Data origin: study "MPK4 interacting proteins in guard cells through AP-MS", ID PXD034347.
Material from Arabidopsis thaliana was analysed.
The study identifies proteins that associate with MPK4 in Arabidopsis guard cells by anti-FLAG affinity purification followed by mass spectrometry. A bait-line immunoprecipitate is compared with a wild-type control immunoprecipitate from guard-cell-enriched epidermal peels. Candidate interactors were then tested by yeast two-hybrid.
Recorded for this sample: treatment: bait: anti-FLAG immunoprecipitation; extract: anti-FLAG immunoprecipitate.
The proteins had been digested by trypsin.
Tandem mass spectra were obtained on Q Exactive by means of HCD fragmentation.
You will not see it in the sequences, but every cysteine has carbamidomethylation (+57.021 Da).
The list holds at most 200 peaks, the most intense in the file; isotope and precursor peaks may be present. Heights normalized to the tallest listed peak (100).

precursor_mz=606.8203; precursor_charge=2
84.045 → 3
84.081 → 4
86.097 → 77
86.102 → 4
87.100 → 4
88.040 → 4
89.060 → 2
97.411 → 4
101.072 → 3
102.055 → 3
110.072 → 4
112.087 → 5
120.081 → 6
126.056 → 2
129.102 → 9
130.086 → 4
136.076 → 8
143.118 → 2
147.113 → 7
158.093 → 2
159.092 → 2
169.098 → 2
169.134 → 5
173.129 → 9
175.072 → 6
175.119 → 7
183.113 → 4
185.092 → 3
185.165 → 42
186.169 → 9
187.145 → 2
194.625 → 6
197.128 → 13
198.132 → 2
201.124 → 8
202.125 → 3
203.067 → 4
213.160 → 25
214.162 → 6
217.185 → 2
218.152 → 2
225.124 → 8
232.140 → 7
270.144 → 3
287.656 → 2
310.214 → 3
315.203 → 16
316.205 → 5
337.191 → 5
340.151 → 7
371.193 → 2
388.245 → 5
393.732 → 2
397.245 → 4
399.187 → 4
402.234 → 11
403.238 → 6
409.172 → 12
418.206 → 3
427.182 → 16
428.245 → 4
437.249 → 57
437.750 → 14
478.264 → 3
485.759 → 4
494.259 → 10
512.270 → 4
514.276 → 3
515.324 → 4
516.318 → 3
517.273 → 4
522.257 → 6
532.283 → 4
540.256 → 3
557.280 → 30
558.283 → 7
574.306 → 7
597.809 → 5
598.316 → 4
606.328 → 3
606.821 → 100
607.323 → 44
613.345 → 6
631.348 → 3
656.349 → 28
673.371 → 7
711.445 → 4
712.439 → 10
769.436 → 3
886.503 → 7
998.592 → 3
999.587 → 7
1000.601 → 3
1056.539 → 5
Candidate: [Gln->pyro-Glu]-QLDSIVGERGR
Assignment confidence: near certain, 99%
Mods: cyclisation to pyroglutamate on the N-terminus
Elemental formula: C50H85N17O18
Precursor mass error: +0.2 ppm
Matched intensity: 73%
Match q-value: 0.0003
Annotation:
606.821: precursor^2
86.097: imm(L/I)
437.249: y8^2
607.323: precursor^2 M+1
185.165: int IV-CO
557.280: y5-NH3
656.349: y6-NH3
213.160: int IV
427.182: b4
437.750: y8^2 M+1
197.128: a2
409.172: b4-H2O
186.169: int IV-CO M+1
173.129: int SI-CO
225.124: b2
201.124: int SI
574.306: y5
340.151: b3
232.140: y2
673.371: y6
558.283: y5-NH3 M+1
175.119: y1
522.257: b5-H2O
175.072: int DS-CO
214.162: int IV M+1
337.191: y6^2
112.087: imm(R-NH3)
597.809: precursor-H2O^2
388.245: y3
428.245: y8-H2O^2
399.187: a4
485.759: y9-H2O^2
87.100: imm(L/I) M+1
183.113: int SI-H2O
88.040: imm(D)
598.316: precursor-H2O^2 M+1
203.067: int DS
84.045: a1
101.072: imm(Q)
102.055: imm(E)
769.436: y7-NH3
287.656: y5^2
198.132: a2 M+1
158.093: y1-NH3
393.732: y7^2